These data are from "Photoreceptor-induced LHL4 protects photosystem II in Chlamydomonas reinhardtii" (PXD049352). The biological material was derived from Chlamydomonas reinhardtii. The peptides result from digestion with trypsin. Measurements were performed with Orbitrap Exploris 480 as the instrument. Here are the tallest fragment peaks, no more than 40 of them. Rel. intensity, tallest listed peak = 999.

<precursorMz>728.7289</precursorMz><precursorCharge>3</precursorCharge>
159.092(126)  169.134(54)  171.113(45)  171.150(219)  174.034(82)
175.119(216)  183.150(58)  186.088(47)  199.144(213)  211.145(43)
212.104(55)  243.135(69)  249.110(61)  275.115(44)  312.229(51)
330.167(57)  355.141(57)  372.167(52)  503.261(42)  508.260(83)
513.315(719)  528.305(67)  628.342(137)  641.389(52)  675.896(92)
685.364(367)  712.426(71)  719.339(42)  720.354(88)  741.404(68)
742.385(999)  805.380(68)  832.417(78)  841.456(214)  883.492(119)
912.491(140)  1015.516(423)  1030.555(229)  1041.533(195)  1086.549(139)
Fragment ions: y1 +R = 175.119, y5 = 513.315, y6 +N(+0.98) = 628.342, y7 +G = 685.364, y8 +G = 742.385, y9 +V = 841.456, y10 +A = 912.491, y11 +E = 1041.533, b2 +VV = 199.144, b3 +I = 312.229, b5 +TD = 528.305, b6 +L = 641.389, b7 +A = 712.426, b9 +GN = 883.492, b10 +F = 1030.555, a2 = 171.150, AV internal = 171.113, IE internal = 243.135, ITD internal = 330.167
Possible sequences:
1. VVITDLAGNFIEAVGGN(+0.98)GPALR (prob. 0.99)
Elemental formula: C97H158N26O31; Monoisotopic mass: 2183.1586 Da; Precursor error: +2.9 ppm; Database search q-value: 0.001; Measured neutral mass: 2183.165 Da